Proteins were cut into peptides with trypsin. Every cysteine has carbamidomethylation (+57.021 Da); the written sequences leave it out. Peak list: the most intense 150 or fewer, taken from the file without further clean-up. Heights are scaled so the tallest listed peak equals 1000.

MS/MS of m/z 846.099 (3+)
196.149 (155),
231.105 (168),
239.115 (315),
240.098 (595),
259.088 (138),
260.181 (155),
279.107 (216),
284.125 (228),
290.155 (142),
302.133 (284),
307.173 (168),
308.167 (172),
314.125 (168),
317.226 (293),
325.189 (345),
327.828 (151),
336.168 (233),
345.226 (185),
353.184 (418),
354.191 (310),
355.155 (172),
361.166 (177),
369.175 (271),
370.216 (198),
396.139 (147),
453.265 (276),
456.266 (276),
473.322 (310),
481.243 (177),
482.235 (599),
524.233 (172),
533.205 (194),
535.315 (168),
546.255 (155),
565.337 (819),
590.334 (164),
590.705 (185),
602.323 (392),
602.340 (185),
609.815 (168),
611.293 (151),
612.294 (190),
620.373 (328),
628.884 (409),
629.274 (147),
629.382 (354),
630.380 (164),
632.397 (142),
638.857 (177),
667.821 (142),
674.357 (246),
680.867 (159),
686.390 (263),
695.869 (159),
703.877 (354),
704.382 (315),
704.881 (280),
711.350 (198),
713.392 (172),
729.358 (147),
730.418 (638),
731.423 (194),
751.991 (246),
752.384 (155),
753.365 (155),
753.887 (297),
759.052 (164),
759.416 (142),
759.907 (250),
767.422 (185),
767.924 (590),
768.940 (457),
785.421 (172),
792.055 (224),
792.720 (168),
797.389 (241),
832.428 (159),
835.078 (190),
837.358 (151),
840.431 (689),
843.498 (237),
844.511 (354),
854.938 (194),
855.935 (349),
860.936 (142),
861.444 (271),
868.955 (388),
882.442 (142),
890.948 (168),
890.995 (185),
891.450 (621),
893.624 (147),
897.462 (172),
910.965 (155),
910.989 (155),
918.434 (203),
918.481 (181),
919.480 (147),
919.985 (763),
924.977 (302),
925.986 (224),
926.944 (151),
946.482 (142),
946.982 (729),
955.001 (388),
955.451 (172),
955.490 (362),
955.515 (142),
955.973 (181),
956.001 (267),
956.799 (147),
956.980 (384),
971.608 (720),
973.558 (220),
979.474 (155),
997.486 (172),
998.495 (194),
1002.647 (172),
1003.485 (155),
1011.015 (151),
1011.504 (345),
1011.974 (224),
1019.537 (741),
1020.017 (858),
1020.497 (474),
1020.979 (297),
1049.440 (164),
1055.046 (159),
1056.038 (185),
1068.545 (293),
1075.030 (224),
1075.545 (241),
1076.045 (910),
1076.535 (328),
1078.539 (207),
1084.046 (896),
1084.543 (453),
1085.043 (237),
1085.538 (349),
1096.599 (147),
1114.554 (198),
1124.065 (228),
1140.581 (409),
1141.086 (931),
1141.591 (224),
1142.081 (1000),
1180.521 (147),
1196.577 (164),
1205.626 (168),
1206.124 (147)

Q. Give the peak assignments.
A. 239.115 -> b2-H2O | 240.098 -> b2-NH3 | 317.226 -> y3 | 353.184 -> b3-NH3 | 370.216 -> b3 | 473.322 -> y4 | 481.243 -> b4-H2O | 482.235 -> b4-NH3 | 620.373 -> y10-NH3 2+ | 628.884 -> y10 2+ | 629.382 -> y10 2+ isotope | 686.390 -> y11 2+ | 713.392 -> y6-NH3 | 730.418 -> y6 | 731.423 -> y6 isotope | 759.416 -> y12-NH3 2+ | 767.924 -> y12 2+ | 840.431 -> parent-NH3 3+ | 843.498 -> y7 | 868.955 -> y14 2+ | 910.965 -> y15-NH3 2+ | 946.482 -> y16-NH3 2+ | 955.001 -> y16 2+ | 971.608 -> y8 | 1011.015 -> y17-NH3 2+ | 1019.537 -> y17 2+ | 1075.030 -> y18-H2O 2+ | 1075.545 -> y18-NH3 2+ | 1084.046 -> y18 2+ | 1084.543 -> y18 2+ isotope | 1085.043 -> y18 2+ 2nd isotope | 1085.538 -> y18 2+ 3rd isotope | 1140.581 -> y19 2+ | 1141.086 -> y19 2+ isotope | 1141.591 -> y19 2+ 2nd isotope

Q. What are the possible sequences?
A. QQIEEATSDYDREKLQERVAK (almost certain, 99%)

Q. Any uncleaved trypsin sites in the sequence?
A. 3: after R12, K14 and R18.

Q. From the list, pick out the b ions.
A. b3.

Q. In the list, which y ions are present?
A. y3, y4, y6, y7, y8, y10, y11, y12, y14, y16, y17, y18 and y19.